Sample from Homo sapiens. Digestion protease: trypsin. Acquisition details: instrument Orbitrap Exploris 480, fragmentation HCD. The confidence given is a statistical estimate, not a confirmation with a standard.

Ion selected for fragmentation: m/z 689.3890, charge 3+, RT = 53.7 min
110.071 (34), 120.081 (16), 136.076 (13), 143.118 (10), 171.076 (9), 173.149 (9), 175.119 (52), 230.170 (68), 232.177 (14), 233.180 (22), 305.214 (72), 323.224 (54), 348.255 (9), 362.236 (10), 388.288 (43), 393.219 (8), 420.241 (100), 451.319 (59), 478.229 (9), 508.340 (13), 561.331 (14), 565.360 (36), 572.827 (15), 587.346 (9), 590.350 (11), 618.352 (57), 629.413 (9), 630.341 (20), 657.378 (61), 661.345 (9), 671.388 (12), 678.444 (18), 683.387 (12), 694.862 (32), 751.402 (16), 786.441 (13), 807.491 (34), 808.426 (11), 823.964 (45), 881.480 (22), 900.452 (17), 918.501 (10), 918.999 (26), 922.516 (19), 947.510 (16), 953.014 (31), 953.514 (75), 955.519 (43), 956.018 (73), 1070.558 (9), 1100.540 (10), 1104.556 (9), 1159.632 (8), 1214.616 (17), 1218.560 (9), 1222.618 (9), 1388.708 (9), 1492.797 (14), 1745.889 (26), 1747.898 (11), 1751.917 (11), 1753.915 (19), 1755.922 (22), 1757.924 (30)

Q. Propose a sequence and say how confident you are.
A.
#1 [TMTpro]-N[Deamidated]K[TMTpro]YEDEINK[TMTpro]	99%

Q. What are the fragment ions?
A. y1 451.319, y2 565.360, y3 678.444, y4 807.491, y5 922.516, y7 1214.616, y8^2+ 823.964, b1 420.241, b4^2+ 572.827, b5^2+ 630.341, b6 1388.708, b6^2+ 694.862, b7^2+ 751.402, b8^2+ 808.426, parent-18^3+ 683.387, Imm-Y 136.076, whole tag 305.214